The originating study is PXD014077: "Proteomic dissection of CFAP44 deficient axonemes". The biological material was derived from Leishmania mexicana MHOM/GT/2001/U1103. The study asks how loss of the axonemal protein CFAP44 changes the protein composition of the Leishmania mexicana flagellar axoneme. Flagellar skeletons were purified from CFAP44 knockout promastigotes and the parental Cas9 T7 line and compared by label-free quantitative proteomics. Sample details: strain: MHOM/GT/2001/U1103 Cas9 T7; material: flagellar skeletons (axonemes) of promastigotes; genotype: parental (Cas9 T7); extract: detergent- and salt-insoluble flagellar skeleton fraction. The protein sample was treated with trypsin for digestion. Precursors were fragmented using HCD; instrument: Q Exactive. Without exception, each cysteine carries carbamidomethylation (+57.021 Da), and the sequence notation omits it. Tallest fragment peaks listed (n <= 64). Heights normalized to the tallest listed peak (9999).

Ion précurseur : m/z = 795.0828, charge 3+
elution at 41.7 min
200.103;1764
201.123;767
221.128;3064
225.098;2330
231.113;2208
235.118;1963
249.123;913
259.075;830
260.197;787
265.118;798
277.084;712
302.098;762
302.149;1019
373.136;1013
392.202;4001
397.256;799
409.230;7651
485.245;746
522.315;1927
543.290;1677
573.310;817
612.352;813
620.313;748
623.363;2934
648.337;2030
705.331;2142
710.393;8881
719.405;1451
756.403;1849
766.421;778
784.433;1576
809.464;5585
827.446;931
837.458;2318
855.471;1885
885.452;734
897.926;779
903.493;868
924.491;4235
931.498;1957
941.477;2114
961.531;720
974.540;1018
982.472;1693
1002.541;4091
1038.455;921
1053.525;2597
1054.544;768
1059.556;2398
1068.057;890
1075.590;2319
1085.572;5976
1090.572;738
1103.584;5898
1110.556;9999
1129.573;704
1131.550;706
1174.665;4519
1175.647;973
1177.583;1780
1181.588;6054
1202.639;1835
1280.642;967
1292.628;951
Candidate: FTATARPSVATVAGEDVSTLPHR
Certainty: confident, 99%
Formula: C103H167N31O34
Protein's organism: Leishmania mexicana
Residues whose order the peaks leave open: F1-T2, A3-R6, P7-V9, P21-R23
Peak annotations: [(1110.556, "y10"), (710.393, "y6"), (409.230, "y3"), (1181.588, "y11"), (1085.572, "b11-H2O"), (1103.584, "b11"), (809.464, "y7"), (924.491, "y8"), (1002.541, "b10"), (392.202, "y3-NH3"), (221.128, "a2"), (623.363, "y5"), (1053.525, "y9"), (1059.556, "y21-NH3^2+"), (1075.590, "a11"), (231.113, "b2-H2O"), (648.337, "b6"), (235.118, "int(PH)"), (931.498, "b9"), (522.315, "y4"), (1202.639, "b12"), (543.290, "b11-H2O^2+"), (302.149, "b3-H2O"), (974.540, "a10"), (373.136, "int(AGED)"), (1280.642, "y12"), (249.123, "b2"), (1068.057, "y21^2+"), (201.123, "int(TV)"), (302.098, "int(GED)")]